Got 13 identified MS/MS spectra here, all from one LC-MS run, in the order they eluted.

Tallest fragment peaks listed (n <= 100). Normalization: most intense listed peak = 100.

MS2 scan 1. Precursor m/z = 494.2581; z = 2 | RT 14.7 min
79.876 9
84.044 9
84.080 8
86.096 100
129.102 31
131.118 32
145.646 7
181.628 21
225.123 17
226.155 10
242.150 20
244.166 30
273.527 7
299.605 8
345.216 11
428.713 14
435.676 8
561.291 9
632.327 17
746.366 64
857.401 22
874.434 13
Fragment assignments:
244.166,y2
345.216,y3
561.291,y5
632.327,y6
746.366,y7
874.434,y8
242.150,b2
129.102,y1-H2O
226.155,y2-H2O
857.401,y8-NH3
428.713,y8-H2O^2+
225.123,b2-NH3
84.044,E-H2O immonium
84.080,K-NH3 immonium
86.096,L/I immonium
Call: IQNASETPK
ID confidence: 99%
Molecular formula: C41H70N12O16 | Theoretical neutral mass: 986.5033 Da | Precursor error: -1.6 ppm | Matched intensity: 80% | Bonds covered: 6 of 8 | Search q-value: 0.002 | Order taken from the database: S5-E6, P8-K9

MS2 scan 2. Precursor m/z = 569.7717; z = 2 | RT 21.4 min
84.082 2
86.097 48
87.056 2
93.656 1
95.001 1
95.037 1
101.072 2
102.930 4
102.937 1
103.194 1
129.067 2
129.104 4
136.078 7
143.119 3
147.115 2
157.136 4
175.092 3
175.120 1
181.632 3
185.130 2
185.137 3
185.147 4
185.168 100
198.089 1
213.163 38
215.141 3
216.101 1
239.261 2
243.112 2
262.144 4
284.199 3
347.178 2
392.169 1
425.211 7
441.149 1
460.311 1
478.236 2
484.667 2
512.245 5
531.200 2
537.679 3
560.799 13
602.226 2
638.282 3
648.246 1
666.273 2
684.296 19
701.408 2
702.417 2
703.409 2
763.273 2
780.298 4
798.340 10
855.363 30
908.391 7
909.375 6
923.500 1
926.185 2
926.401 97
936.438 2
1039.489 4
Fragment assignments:
147.115,y1
262.144,y2
425.211,y3
512.245,y4
684.296,y6
798.340,y7
855.363,y8
926.401,y9
1039.489,y10
213.163,b2
284.199,b3
129.104,y1-H2O
908.391,y9-H2O
909.375,y9-NH3
185.168,a2
101.072,int(AG-CO)
129.067,int(AG)
157.136,int(IA-CO)
185.130,int(IA)
243.112,int(AGN)
84.082,K-NH3 immonium
86.097,L/I immonium
87.056,N immonium
136.078,Y immonium
Call: VIAGNN[Deamidated]GSYDK
ID confidence: 95%
Molecular formula: C48H75N13O19 | Theoretical neutral mass: 1137.5302 Da | Precursor error: -1.2 ppm | Matched intensity: 82% | Bonds covered: 9 of 10 | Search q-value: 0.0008 | Order taken from the database: N6-G7

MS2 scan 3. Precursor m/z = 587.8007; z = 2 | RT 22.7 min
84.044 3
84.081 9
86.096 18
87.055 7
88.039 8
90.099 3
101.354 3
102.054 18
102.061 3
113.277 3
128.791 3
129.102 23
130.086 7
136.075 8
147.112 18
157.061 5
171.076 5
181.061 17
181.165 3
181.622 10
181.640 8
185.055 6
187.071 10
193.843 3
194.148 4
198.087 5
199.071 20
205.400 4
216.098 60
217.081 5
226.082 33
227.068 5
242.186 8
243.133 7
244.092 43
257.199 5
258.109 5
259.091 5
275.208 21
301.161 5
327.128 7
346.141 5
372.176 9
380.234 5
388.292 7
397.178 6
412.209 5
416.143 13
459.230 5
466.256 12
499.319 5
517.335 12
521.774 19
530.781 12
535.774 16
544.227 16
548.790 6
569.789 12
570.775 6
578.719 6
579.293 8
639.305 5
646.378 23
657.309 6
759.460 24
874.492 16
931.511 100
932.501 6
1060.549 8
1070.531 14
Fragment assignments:
147.112,y1
275.208,y2
388.292,y3
517.335,y4
646.378,y5
759.460,y6
380.234,y6^2+
874.492,y7
931.511,y8
466.256,y8^2+
1060.549,y9
530.781,y9^2+
244.092,b2
416.143,b4
129.102,y1-H2O
130.086,y1-NH3
257.199,y2-H2O
499.319,y4-H2O
521.774,y9-H2O^2+
226.082,b2-H2O
227.068,b2-NH3
87.055,a1
216.098,a2
579.293,precursor-NH3^2+
187.071,int(EG)
242.186,int(IK)
243.133,int(IE)
259.091,int(EE)
372.176,int(IEE)
84.044,E-H2O immonium
84.081,K-NH3 immonium
86.096,L/I immonium
88.039,D immonium
102.054,E immonium
Call: NEGDIEEIKK
ID confidence: 99%
Molecular formula: C49H83N13O20 | Theoretical neutral mass: 1173.5877 Da | Precursor error: -0.8 ppm | Matched intensity: 70% | Bonds covered: 9 of 9 | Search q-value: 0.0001 | Order taken from the database: none

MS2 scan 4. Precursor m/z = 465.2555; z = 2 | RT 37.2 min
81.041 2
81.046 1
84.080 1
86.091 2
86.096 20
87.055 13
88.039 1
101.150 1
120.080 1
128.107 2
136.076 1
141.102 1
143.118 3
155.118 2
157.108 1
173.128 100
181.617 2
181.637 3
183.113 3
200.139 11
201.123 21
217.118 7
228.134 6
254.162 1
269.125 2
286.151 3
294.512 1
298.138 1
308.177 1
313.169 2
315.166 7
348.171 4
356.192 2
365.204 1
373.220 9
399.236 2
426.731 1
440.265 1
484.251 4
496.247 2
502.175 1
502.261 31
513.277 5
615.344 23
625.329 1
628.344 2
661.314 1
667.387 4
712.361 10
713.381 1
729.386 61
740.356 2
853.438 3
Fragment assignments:
217.118,y2
373.220,y3
502.261,y4
615.344,y5
308.177,y5^2+
729.386,y6
201.123,b2
315.166,b3
356.192,y3-NH3
484.251,y4-H2O
712.361,y6-NH3
183.113,b2-H2O
298.138,b3-NH3
173.128,a2
200.139,int(LN-CO)
228.134,int(LN)
254.162,int(RP)
286.151,int(ER)
399.236,int(IER)
513.277,int(NIER)
86.096,L/I immonium
87.055,N immonium
Call: SLNIERPT
ID confidence: 99%
Molecular formula: C39H68N12O14 | Theoretical neutral mass: 928.4978 Da | Precursor error: -1.4 ppm | Matched intensity: 86% | Bonds covered: 5 of 7 | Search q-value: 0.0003 | Order taken from the database: S1-L2, P7-T8

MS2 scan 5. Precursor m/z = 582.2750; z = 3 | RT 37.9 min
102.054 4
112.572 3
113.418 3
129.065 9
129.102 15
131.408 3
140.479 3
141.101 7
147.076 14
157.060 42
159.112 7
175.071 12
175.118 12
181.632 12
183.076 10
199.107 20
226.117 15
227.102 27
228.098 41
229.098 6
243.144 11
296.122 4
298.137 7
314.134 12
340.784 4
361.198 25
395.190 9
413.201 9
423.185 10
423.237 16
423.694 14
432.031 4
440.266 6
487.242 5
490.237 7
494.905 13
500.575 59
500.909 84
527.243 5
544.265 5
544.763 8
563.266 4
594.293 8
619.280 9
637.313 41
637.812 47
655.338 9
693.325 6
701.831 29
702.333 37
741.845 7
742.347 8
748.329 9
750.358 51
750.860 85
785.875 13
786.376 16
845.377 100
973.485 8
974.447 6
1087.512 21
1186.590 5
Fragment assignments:
175.118,y1
361.198,y2
490.237,y3
619.280,y4
748.329,y5
845.377,y6
423.185,y6^2+
973.485,y7
487.242,y7^2+
1087.512,y8
544.265,y8^2+
1186.590,y9
637.313,y10^2+
701.831,y11^2+
750.358,y12^2+
500.575,y12^3+
785.875,y13^2+
175.071,b2
693.325,y11-NH3^2+
741.845,y12-NH3^2+
157.060,b2-H2O
228.098,b3-H2O
147.076,a2
199.107,int(PE-CO)
227.102,int(PE)
243.144,int(NK)
296.122,int(PES-H2O)
298.137,int(APE)
314.134,int(PES)
413.201,int(PESV)
527.243,int(PESVN)
655.338,int(PESVNK)
102.054,E immonium
500.909,y12^3+ M+1
637.812,y10^2+ M+1
702.333,y11^2+ M+1
742.347,y12-NH3^2+ M+1
750.860,y12^2+ M+1
786.376,y13^2+ M+1
Call: SSAPESVNKPEEEWR
ID confidence: 99%
Molecular formula: C74H113N21O28 | Theoretical neutral mass: 1743.8064 Da | Precursor error: -1.8 ppm | Matched intensity: 83% | Bonds covered: 13 of 14 | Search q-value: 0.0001 | Order taken from the database: none

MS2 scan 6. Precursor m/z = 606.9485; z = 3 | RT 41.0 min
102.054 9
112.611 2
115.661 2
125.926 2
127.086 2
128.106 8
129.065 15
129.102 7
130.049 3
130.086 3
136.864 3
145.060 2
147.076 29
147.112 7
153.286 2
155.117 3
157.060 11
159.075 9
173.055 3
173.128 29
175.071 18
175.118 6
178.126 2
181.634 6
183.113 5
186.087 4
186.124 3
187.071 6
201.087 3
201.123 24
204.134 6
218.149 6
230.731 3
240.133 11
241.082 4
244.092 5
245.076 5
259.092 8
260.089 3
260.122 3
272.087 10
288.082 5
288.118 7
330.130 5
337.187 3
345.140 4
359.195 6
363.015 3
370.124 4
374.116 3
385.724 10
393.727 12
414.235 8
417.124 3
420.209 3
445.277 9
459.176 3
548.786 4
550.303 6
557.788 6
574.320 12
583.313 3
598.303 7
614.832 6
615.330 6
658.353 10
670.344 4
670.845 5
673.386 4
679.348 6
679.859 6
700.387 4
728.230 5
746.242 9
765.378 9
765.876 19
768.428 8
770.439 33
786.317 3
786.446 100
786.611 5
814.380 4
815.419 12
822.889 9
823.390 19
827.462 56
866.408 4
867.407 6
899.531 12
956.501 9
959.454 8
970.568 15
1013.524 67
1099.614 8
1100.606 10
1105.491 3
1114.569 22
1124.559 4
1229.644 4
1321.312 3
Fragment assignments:
147.112,y1
204.134,y2
420.209,y4
786.446,y7
393.727,y7^2+
899.531,y8
970.568,y9
1099.614,y10
550.303,y10^2+
614.832,y11^2+
679.348,y12^2+
765.378,y14^2+
822.889,y15^2+
866.408,y16^2+
175.071,b2
129.102,y1-H2O
130.086,y1-NH3
186.124,y2-H2O
768.428,y7-H2O
670.344,y12-H2O^2+
670.845,y12-NH3^2+
814.380,y15-NH3^2+
157.060,b2-H2O
272.087,b3-H2O
147.076,a2
260.089,int(SDG)
288.082,int(DGD)
330.130,int(EEA)
374.116,int(DEE)
417.124,int(DGDE)
102.054,E immonium
615.330,y11^2+ M+1
Call: SSDGDEEEAIPLRSEGK
ID confidence: 99%
Molecular formula: C73H119N21O33 | Theoretical neutral mass: 1817.8279 Da | Precursor error: -2.3 ppm | Matched intensity: 36% | Bonds covered: 12 of 16 | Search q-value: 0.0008 | Order taken from the database: G4-D5, P11-R13, S14-E15

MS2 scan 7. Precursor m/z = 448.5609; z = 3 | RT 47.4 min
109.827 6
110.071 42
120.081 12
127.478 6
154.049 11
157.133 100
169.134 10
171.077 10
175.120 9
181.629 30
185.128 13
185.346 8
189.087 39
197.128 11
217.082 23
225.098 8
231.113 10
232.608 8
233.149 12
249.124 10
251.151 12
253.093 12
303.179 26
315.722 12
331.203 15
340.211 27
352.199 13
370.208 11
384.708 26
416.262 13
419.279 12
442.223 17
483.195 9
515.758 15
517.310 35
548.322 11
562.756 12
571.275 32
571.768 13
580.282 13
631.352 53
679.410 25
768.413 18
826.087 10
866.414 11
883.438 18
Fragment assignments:
175.120,y1
303.179,y3
416.262,y4
517.310,y5
631.352,y6
768.413,y7
384.708,y7^2+
883.438,y8
442.223,y8^2+
515.758,y9^2+
580.282,y10^2+
185.128,b2
866.414,y8-NH3
571.275,y10-H2O^2+
571.768,y10-NH3^2+
157.133,a2
225.098,int(DH-CO)
253.093,int(DH)
110.071,H immonium
120.081,F immonium
Call: AIEFDHNTIAGR
ID confidence: 99%
Molecular formula: C58H90N18O19 | Theoretical neutral mass: 1342.6630 Da | Precursor error: -1.6 ppm | Matched intensity: 57% | Bonds covered: 9 of 11 | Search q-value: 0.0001 | Order taken from the database: A1-I2, A10-G11

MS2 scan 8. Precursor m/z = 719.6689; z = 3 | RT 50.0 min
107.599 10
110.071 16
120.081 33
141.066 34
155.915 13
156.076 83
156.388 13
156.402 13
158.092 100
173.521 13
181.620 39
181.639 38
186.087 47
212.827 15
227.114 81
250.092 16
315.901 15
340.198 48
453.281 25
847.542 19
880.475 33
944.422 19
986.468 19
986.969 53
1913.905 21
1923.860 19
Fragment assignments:
156.076,y1
227.114,y2
340.198,y3
453.281,y4
880.475,y8
986.468,y17^2+
186.087,b2
158.092,a2
110.071,H immonium
120.081,F immonium
Call: NATEERDQFGEANNQIIAH
ID confidence: 90%
Molecular formula: C89H137N29O34 | Theoretical neutral mass: 2155.9883 Da | Precursor error: -1.6 ppm | Matched intensity: 58% | Bonds covered: 6 of 18 | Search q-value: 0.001 | Order taken from the database: N1-A2, T3-E11, A12-Q15

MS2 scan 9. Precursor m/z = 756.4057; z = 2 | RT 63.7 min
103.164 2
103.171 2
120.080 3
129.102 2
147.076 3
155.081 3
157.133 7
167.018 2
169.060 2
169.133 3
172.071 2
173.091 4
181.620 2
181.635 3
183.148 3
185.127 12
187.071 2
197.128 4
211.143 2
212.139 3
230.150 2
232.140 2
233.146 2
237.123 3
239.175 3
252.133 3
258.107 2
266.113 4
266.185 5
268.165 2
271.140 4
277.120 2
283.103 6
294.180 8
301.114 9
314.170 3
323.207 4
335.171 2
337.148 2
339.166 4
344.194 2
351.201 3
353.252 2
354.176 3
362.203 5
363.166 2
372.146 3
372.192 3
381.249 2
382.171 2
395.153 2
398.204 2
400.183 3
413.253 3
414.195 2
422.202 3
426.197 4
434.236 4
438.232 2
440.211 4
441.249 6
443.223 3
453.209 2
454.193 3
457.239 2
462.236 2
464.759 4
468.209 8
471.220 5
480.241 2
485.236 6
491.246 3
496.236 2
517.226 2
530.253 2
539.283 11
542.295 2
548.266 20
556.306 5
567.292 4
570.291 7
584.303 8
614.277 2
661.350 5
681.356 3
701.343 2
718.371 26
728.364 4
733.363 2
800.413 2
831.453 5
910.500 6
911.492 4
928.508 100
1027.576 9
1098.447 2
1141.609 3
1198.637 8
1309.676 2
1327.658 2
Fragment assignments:
362.203,y3
491.246,y4
548.266,y5
661.350,y6
718.371,y7
831.453,y8
928.508,y9
464.759,y9^2+
1027.576,y10
1141.609,y11
1198.637,y12
185.127,b2
314.170,b3
485.236,b5
584.303,b6
681.356,b7
129.102,y1-H2O
230.150,y2-H2O
344.194,y3-H2O
530.253,y5-H2O
701.343,y7-NH3
910.500,y9-H2O
1309.676,y13-H2O
468.209,b5-NH3
157.133,a2
457.239,a5
556.306,a6
169.060,int(EG-H2O)
169.133,int(VP-CO)
172.071,int(GN)
183.148,int(PI-CO)
187.071,int(EG)
197.128,int(VP)
211.143,int(PI)
258.107,int(AEG)
268.165,int(PIG)
271.140,int(GNV)
283.103,int(EGN-H2O)
301.114,int(EGN)
381.249,int(PIGI)
400.183,int(EGNV)
414.195,int(IGEN)
Call: LAEGNVPIGIGENTK
ID confidence: 99%
Molecular formula: C65H110N18O23 | Theoretical neutral mass: 1510.7991 Da | Precursor error: -1.5 ppm | Matched intensity: 63% | Bonds covered: 11 of 14 | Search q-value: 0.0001 | Order taken from the database: L1-A2, N13-K15

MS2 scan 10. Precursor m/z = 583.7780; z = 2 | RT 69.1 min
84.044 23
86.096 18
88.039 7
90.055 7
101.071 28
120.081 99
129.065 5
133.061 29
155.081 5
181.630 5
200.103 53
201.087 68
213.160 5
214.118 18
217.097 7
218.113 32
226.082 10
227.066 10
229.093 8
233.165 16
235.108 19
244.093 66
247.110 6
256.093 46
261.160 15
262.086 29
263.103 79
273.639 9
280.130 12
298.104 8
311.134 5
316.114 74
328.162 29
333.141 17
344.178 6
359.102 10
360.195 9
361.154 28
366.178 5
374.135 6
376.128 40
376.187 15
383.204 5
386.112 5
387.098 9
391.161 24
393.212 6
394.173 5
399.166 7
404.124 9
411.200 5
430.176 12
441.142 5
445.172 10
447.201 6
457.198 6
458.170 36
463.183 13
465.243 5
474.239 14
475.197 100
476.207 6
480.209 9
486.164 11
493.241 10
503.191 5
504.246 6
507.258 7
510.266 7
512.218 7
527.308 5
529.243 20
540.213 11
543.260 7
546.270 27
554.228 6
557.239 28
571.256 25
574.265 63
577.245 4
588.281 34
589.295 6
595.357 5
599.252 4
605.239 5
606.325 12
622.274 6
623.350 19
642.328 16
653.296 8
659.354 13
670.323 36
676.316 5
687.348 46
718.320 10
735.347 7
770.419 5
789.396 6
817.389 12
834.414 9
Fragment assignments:
90.055,y1
218.113,y2
333.141,y3
480.209,y4
214.118,b2
328.162,b3
475.197,b4
574.265,b5
687.348,b6
834.414,b7
200.103,y2-H2O
201.087,y2-NH3
316.114,y3-NH3
463.183,y4-NH3
311.134,b3-NH3
411.200,b4-CH4SO
458.170,b4-NH3
510.266,b5-CH4SO
557.239,b5-NH3
623.350,b6-CH4SO
670.323,b6-NH3
770.419,b7-CH4SO
817.389,b7-NH3
447.201,a4
546.270,a5
659.354,a6
213.160,int(VL)
229.093,int(NN)
233.165,int(LF-CO)
235.108,int(FD-CO)
244.093,int(DQ)
247.110,int(M[Oxidation]V)
261.160,int(LF)
262.086,int(NM[Oxidation])
263.103,int(FD)
360.195,int(M[Oxidation]VL)
361.154,int(NM[Oxidation]V)
376.128,int(NNM[Oxidation])
376.187,int(LFD)
391.161,int(FDQ)
474.239,int(NM[Oxidation]VL)
504.246,int(LFDQ)
84.044,Q-NH3 immonium
86.096,L/I immonium
88.039,D immonium
101.071,Q immonium
120.081,F immonium
Call: VNNM[Oxidation]VLFDQA
ID confidence: 99%
Molecular formula: C50H79N13O17S | Theoretical neutral mass: 1165.5438 Da | Precursor error: -2.0 ppm | Matched intensity: 72% | Bonds covered: 8 of 9 | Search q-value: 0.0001 | Order taken from the database: V1-N2

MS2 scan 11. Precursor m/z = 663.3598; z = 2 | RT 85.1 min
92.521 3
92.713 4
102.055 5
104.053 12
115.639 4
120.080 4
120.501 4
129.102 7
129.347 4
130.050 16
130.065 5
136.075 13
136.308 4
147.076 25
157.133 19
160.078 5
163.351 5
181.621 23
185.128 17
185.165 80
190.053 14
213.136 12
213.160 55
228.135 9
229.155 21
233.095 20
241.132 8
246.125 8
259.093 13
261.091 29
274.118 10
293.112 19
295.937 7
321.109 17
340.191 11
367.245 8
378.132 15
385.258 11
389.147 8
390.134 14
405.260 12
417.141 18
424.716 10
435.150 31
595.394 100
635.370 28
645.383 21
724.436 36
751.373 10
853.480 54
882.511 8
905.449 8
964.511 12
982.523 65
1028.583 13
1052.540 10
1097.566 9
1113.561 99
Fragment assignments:
229.155,y2
385.258,y3
595.394,y5
724.436,y6
853.480,y7
982.523,y8
1113.561,y9
213.160,b2
1097.566,b9
367.245,y3-H2O
964.511,y8-H2O
185.165,a2
233.095,int(ME-CO)
259.093,int(EE)
261.091,int(ME)
390.134,int(MEE)
102.055,E immonium
104.053,M immonium
Call: LVMEEEPLRPL
ID confidence: 99%
Molecular formula: C59H100N14O18S | Theoretical neutral mass: 1324.7061 Da | Precursor error: -0.8 ppm | Matched intensity: 58% | Bonds covered: 7 of 10 | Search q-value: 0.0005 | Order taken from the database: L1-V2, P7-L8, P10-L11

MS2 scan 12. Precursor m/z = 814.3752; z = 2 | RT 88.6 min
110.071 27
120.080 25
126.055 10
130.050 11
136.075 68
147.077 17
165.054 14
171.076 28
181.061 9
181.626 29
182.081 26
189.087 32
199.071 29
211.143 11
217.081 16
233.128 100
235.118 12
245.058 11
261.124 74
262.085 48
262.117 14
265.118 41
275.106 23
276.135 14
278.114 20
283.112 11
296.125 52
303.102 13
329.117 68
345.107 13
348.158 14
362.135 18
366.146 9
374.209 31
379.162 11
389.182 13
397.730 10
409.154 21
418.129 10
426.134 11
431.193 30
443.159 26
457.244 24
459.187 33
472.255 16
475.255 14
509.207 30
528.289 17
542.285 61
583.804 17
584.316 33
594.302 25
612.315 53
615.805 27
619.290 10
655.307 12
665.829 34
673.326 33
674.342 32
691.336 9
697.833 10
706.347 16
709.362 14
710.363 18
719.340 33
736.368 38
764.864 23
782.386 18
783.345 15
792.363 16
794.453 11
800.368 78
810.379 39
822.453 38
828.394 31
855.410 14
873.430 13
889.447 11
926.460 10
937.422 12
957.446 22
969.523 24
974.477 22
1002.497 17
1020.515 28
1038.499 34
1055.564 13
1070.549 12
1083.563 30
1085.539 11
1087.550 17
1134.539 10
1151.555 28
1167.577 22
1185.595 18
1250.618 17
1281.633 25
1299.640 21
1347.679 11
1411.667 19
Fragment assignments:
182.081,y1
329.117,y2
443.159,y3
800.368,y6
937.422,y7
1151.555,y9
1411.667,y11
706.347,y11^2+
217.081,b2
691.336,b6
828.394,b7
1185.595,b10
1299.640,b11
265.118,y2-CH4SO
379.162,y3-CH4SO
426.134,y3-NH3
736.368,y6-CH4SO
783.345,y6-NH3
873.430,y7-CH4SO
974.477,y8-CH4SO
1134.539,y9-NH3
1250.618,y10-CH4SO
1347.679,y11-CH4SO
674.342,y11-CH4SO^2+
697.833,y11-NH3^2+
199.071,b2-H2O
296.125,b3-H2O
459.187,b4-H2O
673.326,b6-H2O
810.379,b7-H2O
1020.515,b9-H2O
1167.577,b10-H2O
1281.633,b11-H2O
189.087,a2
348.158,int(SPY)
374.209,int(PYL)
409.154,int(FNM[Oxidation])
472.255,int(PIFN)
475.255,int(PYLT)
612.315,int(PYLTH)
619.290,int(PIFNM[Oxidation])
110.071,H immonium
120.080,F immonium
136.075,Y immonium
Call: ESPYLTHPIFNM[Oxidation]Y
ID confidence: 99%
Molecular formula: C76H106N16O22S | Theoretical neutral mass: 1626.7388 Da | Precursor error: -1.8 ppm | Matched intensity: 49% | Bonds covered: 7 of 12 | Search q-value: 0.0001 | Order taken from the database: E1-S2, P3-Y4, L5-T6, P8-F10

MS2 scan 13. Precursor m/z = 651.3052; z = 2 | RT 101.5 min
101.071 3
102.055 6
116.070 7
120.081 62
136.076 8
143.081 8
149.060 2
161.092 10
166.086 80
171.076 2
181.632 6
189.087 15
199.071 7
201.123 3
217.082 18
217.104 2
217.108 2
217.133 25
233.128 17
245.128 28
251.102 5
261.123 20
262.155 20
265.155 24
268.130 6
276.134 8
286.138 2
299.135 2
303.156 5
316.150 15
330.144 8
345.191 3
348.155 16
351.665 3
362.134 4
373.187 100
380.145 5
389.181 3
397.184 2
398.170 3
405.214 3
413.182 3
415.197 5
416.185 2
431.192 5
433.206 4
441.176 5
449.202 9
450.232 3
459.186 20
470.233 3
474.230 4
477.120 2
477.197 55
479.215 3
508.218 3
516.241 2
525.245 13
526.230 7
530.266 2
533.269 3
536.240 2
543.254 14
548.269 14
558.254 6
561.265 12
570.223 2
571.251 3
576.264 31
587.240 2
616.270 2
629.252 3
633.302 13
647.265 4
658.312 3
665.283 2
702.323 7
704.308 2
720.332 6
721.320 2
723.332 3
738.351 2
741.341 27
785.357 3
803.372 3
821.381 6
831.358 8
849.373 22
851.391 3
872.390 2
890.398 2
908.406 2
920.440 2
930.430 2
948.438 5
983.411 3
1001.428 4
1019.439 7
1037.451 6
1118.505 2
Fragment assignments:
166.086,y1
265.155,y2
741.341,y6
189.087,b2
286.138,b3
433.206,b4
561.265,b5
658.312,b6
821.381,b7
908.406,b8
1037.451,b9
723.332,y6-H2O
851.391,y7-H2O
171.076,b2-H2O
268.130,b3-H2O
415.197,b4-H2O
543.254,b5-H2O
803.372,b7-H2O
890.398,b8-H2O
1019.439,b9-H2O
1118.505,b10-H2O
161.092,a2
405.214,a4
533.269,a5
316.150,int(SEV)
330.144,int(PYS-H2O)
348.155,int(PYS)
362.134,int(YSE-H2O)
373.187,int(PFQ)
380.145,int(YSE)
389.181,int(QPY)
474.230,int(TPFQ)
477.197,int(PYSE)
479.215,int(YSEV)
576.264,int(PYSEV)
633.302,int(PFQPY)
720.332,int(PFQPYS)
101.071,Q immonium
102.055,E immonium
120.081,F immonium
136.076,Y immonium
Call: STPFQPYSEVF
ID confidence: 99%
Molecular formula: C62H84N12O19 | Theoretical neutral mass: 1300.5976 Da | Precursor error: -1.3 ppm | Matched intensity: 61% | Bonds covered: 9 of 10 | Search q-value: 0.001 | Order taken from the database: S1-T2

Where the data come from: Sampled organism(s): Arabidopsis thaliana. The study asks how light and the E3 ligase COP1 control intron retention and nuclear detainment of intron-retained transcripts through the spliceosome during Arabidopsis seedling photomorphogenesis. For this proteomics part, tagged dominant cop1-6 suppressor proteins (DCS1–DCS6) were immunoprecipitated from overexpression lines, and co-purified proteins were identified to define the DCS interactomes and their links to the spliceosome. Conditions of this sample: genotype: DCS1 overexpression (YFP tag); treatment: immunoprecipitation bait DCS1 (YFP tag). Digestion: trypsin. Acquired on Orbitrap Fusion with HCD.